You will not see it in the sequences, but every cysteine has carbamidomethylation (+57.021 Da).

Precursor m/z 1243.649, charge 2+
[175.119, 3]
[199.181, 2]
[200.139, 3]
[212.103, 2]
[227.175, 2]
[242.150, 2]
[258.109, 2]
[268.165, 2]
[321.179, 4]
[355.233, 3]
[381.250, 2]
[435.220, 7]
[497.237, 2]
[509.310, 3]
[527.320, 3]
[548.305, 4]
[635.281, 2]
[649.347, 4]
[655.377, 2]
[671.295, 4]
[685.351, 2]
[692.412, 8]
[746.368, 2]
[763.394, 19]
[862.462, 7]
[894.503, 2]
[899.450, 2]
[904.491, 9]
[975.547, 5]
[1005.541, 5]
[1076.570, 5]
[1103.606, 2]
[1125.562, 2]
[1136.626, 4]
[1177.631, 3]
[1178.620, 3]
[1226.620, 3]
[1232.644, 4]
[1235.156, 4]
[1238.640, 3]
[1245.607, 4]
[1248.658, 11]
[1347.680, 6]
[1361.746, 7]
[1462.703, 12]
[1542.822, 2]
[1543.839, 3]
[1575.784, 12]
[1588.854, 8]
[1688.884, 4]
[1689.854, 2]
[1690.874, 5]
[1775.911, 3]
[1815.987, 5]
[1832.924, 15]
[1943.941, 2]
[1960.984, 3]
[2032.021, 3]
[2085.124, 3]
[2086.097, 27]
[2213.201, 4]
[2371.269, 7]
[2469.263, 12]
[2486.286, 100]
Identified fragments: 175.119 [y(1)], 497.237 [int PGDQV], 671.295 [b(7)], 692.412 [y(6)], 904.491 [y(8)], 1005.541 [y(9)], 1076.570 [y(10)], 1125.562 [b(11)], 1177.631 [y(11)], 1235.156 [prec-NH3++], 1238.640 [b(12)], 1248.658 [y(12)], 1361.746 [y(13)], 1588.854 [y(15)], 1815.987 [y(17)], 2085.124 [y(20)], 2213.201 [y(21)], 2371.269 [y(23)], 2486.286 [prec]
Top hit: DSAKPGDQVNLLATATPDSLVAFR, confident
PTMs: none
Chemical formula: C108H176N30O37
Bond coverage: 13 of 23
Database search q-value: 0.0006
Taxon: Nematostella vectensis
Precursor neutral mass: 2485.283 Da

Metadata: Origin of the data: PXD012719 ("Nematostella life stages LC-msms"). The biological material was derived from Nematostella vectensis. Digestion: trypsin. The experiment used Q Exactive as its mass spectrometer. Where isotope peaks gave a fragment's charge, it was converted to its singly charged m/z.